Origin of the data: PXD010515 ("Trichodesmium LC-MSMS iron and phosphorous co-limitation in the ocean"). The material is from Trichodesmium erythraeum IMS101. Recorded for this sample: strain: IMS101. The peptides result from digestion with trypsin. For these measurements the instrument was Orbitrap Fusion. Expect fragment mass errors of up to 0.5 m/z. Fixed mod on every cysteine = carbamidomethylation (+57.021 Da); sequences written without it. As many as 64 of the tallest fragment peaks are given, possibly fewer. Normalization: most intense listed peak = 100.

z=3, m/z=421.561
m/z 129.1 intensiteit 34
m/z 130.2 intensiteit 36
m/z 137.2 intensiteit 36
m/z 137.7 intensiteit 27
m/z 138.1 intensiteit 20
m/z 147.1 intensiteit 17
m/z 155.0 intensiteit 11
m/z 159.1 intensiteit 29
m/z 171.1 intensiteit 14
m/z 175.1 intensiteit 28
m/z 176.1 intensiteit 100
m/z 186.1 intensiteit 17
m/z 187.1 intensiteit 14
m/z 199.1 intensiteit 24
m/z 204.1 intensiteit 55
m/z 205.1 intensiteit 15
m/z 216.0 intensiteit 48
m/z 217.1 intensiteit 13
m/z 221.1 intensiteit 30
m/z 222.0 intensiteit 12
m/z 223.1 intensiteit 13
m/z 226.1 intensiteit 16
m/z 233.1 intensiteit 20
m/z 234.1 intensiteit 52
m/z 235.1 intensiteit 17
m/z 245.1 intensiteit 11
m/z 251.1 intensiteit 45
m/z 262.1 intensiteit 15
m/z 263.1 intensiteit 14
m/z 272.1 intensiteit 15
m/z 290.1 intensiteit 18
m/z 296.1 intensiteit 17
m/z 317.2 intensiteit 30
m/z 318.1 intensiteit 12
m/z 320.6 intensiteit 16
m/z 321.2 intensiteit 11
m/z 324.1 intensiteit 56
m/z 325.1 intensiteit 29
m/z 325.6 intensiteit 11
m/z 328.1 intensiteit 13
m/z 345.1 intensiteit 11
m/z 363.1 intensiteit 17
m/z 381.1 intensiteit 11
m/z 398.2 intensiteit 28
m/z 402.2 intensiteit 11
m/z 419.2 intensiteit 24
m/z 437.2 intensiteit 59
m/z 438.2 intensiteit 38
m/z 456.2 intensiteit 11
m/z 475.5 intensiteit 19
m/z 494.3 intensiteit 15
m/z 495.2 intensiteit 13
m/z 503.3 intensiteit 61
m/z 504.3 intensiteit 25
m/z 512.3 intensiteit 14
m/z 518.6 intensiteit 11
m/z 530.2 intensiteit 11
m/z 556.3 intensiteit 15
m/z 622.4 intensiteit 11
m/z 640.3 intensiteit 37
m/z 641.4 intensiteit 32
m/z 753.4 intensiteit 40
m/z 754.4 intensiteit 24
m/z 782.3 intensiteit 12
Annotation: 147.1 is y1; 204.1 is y2; 317.2 is y3; 503.3 is y4; 640.3 is y5; 320.6 is y5++; 753.4 is y6; 363.1 is b3; 530.2 is b8++; 129.1 is y1-H2O; 345.1 is b3-H2O; 221.1 is a2; 504.3 is y4 isotope; 754.4 is y6 isotope
Potential peptides:
  FTNFIHWLGK 98%
Mods: none; Elemental formula: C63H87N15O13; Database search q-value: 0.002; From protein: Putative flavin-binding monooxygenase (Tery_3824, Q10Y06); Position in protein: 222-231; Observed mass: 1261.661 Da; Stretches of unproven order: F1-N3